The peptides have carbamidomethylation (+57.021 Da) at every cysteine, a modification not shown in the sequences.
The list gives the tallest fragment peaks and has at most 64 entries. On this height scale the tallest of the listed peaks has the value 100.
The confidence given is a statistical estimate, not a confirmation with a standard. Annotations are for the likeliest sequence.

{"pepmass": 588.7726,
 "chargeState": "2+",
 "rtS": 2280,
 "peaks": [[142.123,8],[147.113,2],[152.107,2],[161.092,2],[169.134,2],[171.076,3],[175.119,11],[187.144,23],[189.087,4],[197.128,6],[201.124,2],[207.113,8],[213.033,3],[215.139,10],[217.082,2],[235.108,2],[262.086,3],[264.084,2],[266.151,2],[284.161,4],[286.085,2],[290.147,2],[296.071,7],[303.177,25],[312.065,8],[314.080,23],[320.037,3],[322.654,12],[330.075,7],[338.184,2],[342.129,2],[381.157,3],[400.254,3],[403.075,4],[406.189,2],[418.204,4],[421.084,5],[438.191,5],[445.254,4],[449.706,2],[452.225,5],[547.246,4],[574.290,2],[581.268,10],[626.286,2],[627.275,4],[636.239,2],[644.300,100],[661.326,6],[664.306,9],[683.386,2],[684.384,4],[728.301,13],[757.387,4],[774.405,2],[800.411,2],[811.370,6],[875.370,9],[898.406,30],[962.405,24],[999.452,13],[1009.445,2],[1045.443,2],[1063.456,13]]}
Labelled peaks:
* 898.406 = y7-CH4SO
* 962.405 = y7
* 187.144 = a2
* 1063.456 = y8
* 999.452 = y8-CH4SO
* 728.301 = y5
* 175.119 = y1
* 215.139 = b2
* 581.268 = y4
* 664.306 = y5-CH4SO
* 875.370 = y6
* 197.128 = b2-H2O
* 811.370 = y6-CH4SO
* 438.191 = y6++
* 452.225 = y3
* 284.161 = b3-H2O
* 1045.443 = y8-H2O
* 338.184 = y2
* 406.189 = y6-CH4SO++
ID: ITSFM(+15.99)ENYR
Match confidence: 99%
PTMs: oxidation on M5 | Elemental formula: C51H77N13O17S | Theoretical neutral mass: 1175.5281 Da | Explained intensity: 40% | Bonds covered: 8 of 8 | Organism: Mus musculus | Measured neutral mass: 1175.531 Da | Residues the ladder does not order: none

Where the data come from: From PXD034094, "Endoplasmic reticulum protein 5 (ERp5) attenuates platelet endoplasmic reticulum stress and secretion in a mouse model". The sample was obtained from Mus musculus. Conditions of this sample: genotype: wild type; material: platelet releasate; treatment: thrombin 0.5 U/ml; time: 5 min; sex: male. Peptides were generated by digestion with trypsin. The instrument was Q Exactive HF, and the fragmentation method was HCD.